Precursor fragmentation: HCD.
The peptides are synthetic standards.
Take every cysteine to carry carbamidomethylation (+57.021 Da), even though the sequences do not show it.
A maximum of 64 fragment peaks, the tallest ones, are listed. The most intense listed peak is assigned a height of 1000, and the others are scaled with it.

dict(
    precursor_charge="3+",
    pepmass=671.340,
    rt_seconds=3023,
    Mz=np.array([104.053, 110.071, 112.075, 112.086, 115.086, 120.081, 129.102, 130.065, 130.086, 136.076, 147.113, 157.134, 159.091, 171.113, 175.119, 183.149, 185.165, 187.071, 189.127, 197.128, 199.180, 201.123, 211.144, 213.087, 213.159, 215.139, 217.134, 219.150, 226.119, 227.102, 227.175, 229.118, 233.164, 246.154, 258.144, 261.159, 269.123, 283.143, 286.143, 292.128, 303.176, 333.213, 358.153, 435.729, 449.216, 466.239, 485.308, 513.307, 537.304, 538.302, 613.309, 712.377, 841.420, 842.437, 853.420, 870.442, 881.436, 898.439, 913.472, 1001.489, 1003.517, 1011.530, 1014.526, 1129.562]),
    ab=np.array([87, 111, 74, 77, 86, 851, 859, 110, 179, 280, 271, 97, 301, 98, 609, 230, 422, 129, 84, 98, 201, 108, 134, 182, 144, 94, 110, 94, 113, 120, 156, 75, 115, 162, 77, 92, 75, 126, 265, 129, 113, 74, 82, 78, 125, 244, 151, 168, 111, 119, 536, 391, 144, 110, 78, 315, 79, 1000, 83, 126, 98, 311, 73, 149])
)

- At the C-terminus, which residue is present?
  It is arginine (R).

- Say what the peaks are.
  {"y1 +R": 175.12, "y2 +Q": 303.18, "y3 +Y": 466.24, "y4 +F": 613.31, "y5 +V": 712.38, "y6 +E": 841.42, "y7 +G": 898.44, "y8 +I": 1011.53, "b5": 513.31, "b8 +WNG": 870.44, "b8++": 435.73, "b9 +M": 1001.49, "y3-NH3": 449.22, "b8-NH3": 853.42, "a5": 485.31, "internal IG": 171.11, "internal GE": 187.07, "internal ID-CO": 201.12, "internal ID": 229.12, "internal YQ": 292.13, "internal WNG": 358.15, "immonium M": 104.05, "immonium R-NH3": 112.09, "immonium F": 120.08, "immonium Y": 136.08, "immonium W": 159.09}

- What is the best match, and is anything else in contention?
  KIDGVWNGMIGEVFYQR
Conf.: 99%

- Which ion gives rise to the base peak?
  mz=898.439; ion=y7; description=the last 7 residues (GEVFYQR), charge 1+